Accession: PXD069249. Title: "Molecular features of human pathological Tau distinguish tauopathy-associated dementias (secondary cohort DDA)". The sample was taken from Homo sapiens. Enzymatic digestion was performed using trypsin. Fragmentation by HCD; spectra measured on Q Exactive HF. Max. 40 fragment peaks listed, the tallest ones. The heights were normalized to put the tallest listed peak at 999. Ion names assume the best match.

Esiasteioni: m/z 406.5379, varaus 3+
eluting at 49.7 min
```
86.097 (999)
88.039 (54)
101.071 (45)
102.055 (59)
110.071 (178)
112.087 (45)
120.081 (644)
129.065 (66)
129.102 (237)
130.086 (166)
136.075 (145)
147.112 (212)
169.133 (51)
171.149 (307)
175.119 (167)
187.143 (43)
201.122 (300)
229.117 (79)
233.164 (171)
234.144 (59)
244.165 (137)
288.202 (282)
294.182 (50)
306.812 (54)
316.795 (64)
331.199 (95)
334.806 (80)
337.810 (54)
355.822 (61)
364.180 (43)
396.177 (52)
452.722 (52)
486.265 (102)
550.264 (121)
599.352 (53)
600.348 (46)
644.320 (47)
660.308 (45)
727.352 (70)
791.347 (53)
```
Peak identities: {"y1+ +K": 147.112, "y2+ +S": 234.144, "y6+": 660.308, "y7+ +M": 791.347, "y7++": 396.177, "y8++ +L": 452.722, "y1-H2O+": 129.102, "y1-NH3+": 130.086, "y7-CH4SO+": 727.352, "y7-CH4SO++": 364.180, "a2+": 171.149, "immonium L/I": 86.097, "immonium D": 88.039, "immonium H": 110.071}
Proposed peptide: VVDLMAHM[Oxidation]ASK, 0.60 / VVDLM[Oxidation]AHMASK, 0.35
Taxon: Homo sapiens
Precursor neutral mass: 1216.592 Da